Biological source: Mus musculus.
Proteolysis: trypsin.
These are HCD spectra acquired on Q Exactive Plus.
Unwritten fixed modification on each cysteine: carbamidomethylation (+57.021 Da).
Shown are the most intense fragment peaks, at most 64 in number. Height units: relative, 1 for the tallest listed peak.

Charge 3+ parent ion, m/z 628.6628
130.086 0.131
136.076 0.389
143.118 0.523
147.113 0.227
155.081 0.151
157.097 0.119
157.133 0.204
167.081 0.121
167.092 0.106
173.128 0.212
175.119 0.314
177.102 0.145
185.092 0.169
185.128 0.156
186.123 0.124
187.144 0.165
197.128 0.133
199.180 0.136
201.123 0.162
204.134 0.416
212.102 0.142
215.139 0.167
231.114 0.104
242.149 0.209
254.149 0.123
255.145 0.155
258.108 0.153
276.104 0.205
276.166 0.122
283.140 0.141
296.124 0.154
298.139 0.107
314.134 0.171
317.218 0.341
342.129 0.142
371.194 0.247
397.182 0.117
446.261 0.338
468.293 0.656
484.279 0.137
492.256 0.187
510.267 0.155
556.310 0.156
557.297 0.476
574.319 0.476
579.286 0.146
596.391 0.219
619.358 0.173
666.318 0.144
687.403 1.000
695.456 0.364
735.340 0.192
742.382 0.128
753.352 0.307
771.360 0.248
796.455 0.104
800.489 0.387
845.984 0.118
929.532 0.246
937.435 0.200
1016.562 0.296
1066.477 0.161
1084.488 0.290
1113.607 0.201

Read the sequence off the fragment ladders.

At charge 3+, a precursor m/z of 628.6628 gives a neutral mass of 1882.967 Da.

The y-ion series, read from the C-terminus, with a start of 19.018 (water plus a proton):
y1 147.113: +128.095 = K
y2 204.134: +57.021 = G
y3 317.218: +113.084 = L/I
y4 446.261: +129.043 = E
y5 574.319: +128.058 = Q
y6 687.403: +113.084 = L/I
y7 800.489: +113.086 = L/I
y8 929.532: +129.043 = E
y9 1016.562: +87.030 = S
y10 1113.607: +97.045 = P
Delta mass, final y ion to intact peptide (MH+): 770.37 = an unassigned stretch

b ladder as read from the N-terminus, with a proton (1.007) as the base:
b2 155.081: +154.074 = a gap that could be G + P
b3 212.102: +57.021 = G
b4 283.140: +71.038 = A
b? 397.182: +114.042 = tentatively N, or G + G
b? 510.267: +113.085 = L/I
b? 771.360: +261.093 = a gap that could be C(+57.02) + T, or F + N, or M(+15.99) + N
b? 1084.488: +313.128 = an unassigned stretch

These steps get as far as [154.074 Da]GA[114.042 Da]L[261.093 Da]PSELLQELGK, leaving the gaps open. I and L are not distinguished.

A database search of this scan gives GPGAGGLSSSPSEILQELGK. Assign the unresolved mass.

154.074 Da is GP, whose residues add up to 154.074.
114.042 Da is GG, whose residues add up to 114.043.
261.093 Da is SSS, whose residues add up to 261.096.
Total: 1882.964 Da calculated, 1882.967 Da from the precursor.

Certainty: firm
Annotation:
130.086 → y1-NH3
147.113 → y1
155.081 → b2
157.097 → internal-SP-CO
167.081 → internal-SP-H2O
173.128 → internal-LS-CO
185.092 → internal-SP
186.123 → y2-H2O
201.123 → internal-LS
204.134 → y2
212.102 → b3
242.149 → internal-LQ
255.145 → a4
258.108 → internal-QE
283.140 → b4
296.124 → internal-PSE-H2O
314.134 → internal-PSE
317.218 → y3
371.194 → internal-LQE
397.182 → b6
446.261 → y4
484.279 → internal-EILQ
492.256 → b7-H2O
510.267 → b7
556.310 → y5-H2O
557.297 → y5-NH3
574.319 → y5
579.286 → b8-H2O
666.318 → b9-H2O
687.403 → y6
753.352 → b10-H2O
771.360 → b10
800.489 → y7
929.532 → y8
937.435 → b12-H2O
1016.562 → y9
1066.477 → b13-H2O
1084.488 → b13
1113.607 → y10